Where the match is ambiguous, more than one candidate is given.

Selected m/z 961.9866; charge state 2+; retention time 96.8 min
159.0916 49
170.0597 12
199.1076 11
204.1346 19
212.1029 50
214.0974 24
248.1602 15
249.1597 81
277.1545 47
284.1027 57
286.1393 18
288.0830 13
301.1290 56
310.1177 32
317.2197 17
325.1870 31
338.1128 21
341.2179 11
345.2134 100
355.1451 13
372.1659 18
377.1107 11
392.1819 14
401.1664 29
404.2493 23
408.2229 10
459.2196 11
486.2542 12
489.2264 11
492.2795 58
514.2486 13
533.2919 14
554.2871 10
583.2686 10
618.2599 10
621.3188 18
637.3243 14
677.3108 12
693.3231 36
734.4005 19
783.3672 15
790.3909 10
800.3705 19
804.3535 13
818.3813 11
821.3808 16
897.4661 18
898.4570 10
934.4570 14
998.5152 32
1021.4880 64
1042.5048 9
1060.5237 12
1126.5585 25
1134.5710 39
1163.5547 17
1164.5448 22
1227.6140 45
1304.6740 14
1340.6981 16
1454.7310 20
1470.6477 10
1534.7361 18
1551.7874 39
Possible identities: {"WNAPNLTQTYLEFPTK": 0.99}
Mods: none
Monoisotopic mass: 1921.9574 Da
Protein match: Uncharacterized protein (g.16032, A0A1B6H2X9)
Protein positions: 133-148
Measured neutral mass: 1921.959 Da
Ion assignments:
y2	248.16
y3	345.21
y4	492.28
y5	621.32
y6	734.40
y7	897.47
y8	998.52
y9	1126.56
y10	1227.61
y11	1340.70
y12	1454.73
y13	1551.79
b2	301.13
b3	372.17
b5	583.27
b2-NH3	284.10
b3-NH3	355.15
int. PNL	325.19
int. PNLTQ	554.29
immonium W	159.09
Probable second peptide in the scan: IYLDDGLISLQC(+57.02)ESIGK [z=2] - y2 204.13, b2 277.15, y4 404.25, y5 533.29, b6 677.31, y6 693.32, b7 790.39, y7 821.38, y8 934.46, y9 1021.49, y10 1134.57, y12 1304.67, y14 1534.74

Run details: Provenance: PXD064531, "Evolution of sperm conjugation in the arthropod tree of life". Recorded for this sample: organism: Cuerna striata; material: spermatostyles (pooled from several males); extract: SDS-PAGE gel slice, in-gel tryptic digest; fraction: gel slice 4. The enzyme used for digestion was trypsin. What were the spectra measured on? Orbitrap Fusion Lumos.